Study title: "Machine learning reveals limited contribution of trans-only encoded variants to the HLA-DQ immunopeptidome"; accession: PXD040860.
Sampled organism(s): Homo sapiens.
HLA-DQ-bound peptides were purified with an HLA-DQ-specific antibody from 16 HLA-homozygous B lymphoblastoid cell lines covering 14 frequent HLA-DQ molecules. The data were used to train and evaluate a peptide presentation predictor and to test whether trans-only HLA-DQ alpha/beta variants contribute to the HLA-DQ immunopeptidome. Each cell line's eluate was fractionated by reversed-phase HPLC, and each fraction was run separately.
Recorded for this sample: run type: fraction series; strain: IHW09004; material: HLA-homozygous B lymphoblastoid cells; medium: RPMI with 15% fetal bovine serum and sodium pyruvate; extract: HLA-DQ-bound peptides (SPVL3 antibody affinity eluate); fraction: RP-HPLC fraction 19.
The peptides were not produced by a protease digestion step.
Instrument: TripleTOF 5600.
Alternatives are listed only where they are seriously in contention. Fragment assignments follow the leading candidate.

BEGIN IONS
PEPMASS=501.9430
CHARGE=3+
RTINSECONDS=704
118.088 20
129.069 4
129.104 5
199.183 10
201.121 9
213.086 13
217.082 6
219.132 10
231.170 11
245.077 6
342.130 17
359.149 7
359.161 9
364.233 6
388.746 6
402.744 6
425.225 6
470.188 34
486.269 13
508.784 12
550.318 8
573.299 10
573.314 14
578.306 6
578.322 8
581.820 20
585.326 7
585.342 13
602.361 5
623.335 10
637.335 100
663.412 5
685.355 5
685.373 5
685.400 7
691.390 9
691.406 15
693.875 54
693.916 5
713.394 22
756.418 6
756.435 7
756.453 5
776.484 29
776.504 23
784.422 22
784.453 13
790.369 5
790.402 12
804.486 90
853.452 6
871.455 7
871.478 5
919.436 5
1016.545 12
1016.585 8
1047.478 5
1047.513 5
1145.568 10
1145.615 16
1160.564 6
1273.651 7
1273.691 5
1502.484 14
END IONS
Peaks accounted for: 118.09 y1 +V | 231.17 y2 +I | 364.23 b3 +IIH | 691.41 b6 +RNG | 804.49 b7 +I | 402.74 b7^2 | 1016.55 b9 +PD | 508.78 b9^2 | 1145.62 b10 +E | 573.31 b10^2 | 1273.65 b11 +Q | 637.34 b11^2 | 693.88 b12^2 +I | 685.37 b12-NH3^2 | 199.18 a2 | 776.48 a7 | 213.09 int. PD | 217.08 int. DE-CO | 245.08 int. DE | 342.13 int. PDE | 470.19 int. PDEQ
Potential peptides:
* IIHRNGIPDEQIV (99%)
PTMs: none | Molecular formula: C66H110N20O20 | Monoisotopic mass: 1502.8205 Da | Bonds covered: 7 of 12 | Precursor neutral mass: 1502.807 Da